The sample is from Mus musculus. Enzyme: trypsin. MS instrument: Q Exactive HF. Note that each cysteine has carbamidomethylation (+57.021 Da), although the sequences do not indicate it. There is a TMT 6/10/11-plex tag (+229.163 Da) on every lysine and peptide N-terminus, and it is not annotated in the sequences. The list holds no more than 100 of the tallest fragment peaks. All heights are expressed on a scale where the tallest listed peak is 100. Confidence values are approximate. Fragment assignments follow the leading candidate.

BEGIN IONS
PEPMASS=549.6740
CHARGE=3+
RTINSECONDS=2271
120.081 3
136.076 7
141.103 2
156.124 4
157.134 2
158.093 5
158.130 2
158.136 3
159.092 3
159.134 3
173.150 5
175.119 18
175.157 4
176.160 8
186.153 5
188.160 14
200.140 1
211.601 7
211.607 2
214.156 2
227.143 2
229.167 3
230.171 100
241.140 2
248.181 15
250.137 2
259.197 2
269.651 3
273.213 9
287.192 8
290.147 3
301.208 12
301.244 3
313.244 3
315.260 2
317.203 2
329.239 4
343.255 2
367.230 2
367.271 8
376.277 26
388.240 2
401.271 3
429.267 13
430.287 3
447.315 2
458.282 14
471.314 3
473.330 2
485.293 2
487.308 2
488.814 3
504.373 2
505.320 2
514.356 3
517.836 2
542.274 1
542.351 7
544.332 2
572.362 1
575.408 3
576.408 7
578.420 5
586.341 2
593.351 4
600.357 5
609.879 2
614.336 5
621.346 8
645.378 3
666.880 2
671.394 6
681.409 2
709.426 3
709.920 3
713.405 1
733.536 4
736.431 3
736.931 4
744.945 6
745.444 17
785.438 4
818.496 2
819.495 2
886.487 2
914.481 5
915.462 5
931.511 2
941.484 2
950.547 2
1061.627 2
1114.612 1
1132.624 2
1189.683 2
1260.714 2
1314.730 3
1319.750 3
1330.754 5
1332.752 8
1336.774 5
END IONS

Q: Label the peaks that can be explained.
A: 376.28 (y1); 733.54 (y2); 367.27 (y2++); 488.81 (y4++); 609.88 (y6++); 301.21 (b1); 429.27 (b2); 542.35 (b3); 671.39 (b4); 785.44 (b5); 914.48 (b6); 544.33 (y5-H2O++); 273.21 (a1); 401.27 (a2); 514.36 (a3); 886.49 (a6); 230.17 (tag ion)

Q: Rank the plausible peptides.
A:
#1 AQLENEKK (prob. 0.99)

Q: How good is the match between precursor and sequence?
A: theoretical_mz=549.6730; error=+1.8 ppm.

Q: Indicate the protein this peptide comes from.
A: Radixin (Rdx, P26043), residues 321 to 328.

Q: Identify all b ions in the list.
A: b1, b2, b3, b4, b5 and b6.

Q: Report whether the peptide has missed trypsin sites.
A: Yes; the enzyme missed 1, after K7.